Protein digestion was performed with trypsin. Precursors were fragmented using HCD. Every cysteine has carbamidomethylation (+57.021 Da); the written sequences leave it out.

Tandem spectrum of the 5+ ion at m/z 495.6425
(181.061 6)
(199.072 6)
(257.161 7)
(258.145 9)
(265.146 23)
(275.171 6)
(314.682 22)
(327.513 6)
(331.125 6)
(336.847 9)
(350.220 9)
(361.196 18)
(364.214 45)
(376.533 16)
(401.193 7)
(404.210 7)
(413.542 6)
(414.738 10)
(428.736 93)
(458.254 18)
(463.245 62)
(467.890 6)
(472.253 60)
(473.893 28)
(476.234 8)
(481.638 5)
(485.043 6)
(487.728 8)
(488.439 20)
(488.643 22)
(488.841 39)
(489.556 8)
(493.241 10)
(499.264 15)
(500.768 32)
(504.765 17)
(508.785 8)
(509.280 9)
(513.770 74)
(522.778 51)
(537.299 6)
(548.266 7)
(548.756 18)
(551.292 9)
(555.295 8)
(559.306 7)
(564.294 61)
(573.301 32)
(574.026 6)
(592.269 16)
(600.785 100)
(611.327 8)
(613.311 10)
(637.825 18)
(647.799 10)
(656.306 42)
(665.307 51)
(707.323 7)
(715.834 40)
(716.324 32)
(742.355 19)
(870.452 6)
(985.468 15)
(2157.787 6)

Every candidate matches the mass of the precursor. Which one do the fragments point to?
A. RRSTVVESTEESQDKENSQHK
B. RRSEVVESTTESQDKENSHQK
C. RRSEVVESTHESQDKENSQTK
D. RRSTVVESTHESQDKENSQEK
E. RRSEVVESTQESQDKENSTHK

Answer: B
Tally of matched b and y ions: 14 for A, 18 for B, 8 for C, 5 for D and 7 for E.

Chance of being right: 99%
Peak identities:
600.785  y10++
428.736  b7++
513.770  b9-H2O++
463.245  b8-H2O++
564.294  b10-H2O++
472.253  b8++
665.307  y11++
522.778  b9++
364.214  b6++
656.306  y11-H2O++
715.834  y12++
573.301  b10++
265.146  b4++
314.682  b5++
742.355  y6+
637.825  b11++
548.756  y9-NH3++
592.269  y10-NH3++
499.264  y4+
985.468  y8+
493.241  y8++
613.311  y5+
258.145  y2-NH3+
611.327  b5-NH3+
257.161  y2-H2O+
707.323  y12-NH3++
548.266  y9-H2O++
870.452  y7+
275.171  y2+
331.125  SQD internal